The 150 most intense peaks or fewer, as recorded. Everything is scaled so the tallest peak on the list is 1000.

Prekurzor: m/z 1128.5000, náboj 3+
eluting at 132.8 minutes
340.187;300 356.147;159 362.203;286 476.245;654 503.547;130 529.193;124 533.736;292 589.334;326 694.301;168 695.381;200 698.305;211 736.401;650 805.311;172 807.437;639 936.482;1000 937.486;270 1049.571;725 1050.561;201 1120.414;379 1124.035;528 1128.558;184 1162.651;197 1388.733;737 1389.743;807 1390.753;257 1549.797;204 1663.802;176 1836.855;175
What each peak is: y8 = 936.482; y12 iso1 = 1389.743; y12 = 1388.733; y9 = 1049.571; y4 = 476.245; y6 = 736.401; y7 = 807.437; y19^2 = 1124.035; b10-17 = 1120.414; y5 = 589.334; int(PEL) = 340.187; y3 = 362.203; y8 iso1 = 937.486; y12 iso2 = 1390.753; y10 = 1162.651; y14 = 1663.802; b8-17 = 805.311; int(EPE) = 356.147
Top candidate: GFTDADNTWEPEEN[+0.9840]LDC[+57.0215]PELIEAFLNSQK
Conf.: 80%
Close rivals: GFTDADN[+0.9840]TWEPEENLDC[+57.0215]PELIEAFLNSQK - 5%
Same sequence; the site is what is uncertain.
Protein match: Chromobox protein homolog 3 (CBX3, Q13185) | Position in protein: 53-81 | Protein's organism: Homo sapiens | Precursor neutral mass: 3382.478 Da

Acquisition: The biological material was derived from Homo sapiens. Erythroid cells differentiated in culture from cord blood; proteins digested, peptides separated into 4 SCX fractions, label-free LC-MS/MS on Q Exactive. Sample conditions: material: erythroid cells differentiated from umbilical cord blood; fraction: SCX fraction 4; method: label-free, Q Exactive. Digestion: trypsin. Fragmented by HCD.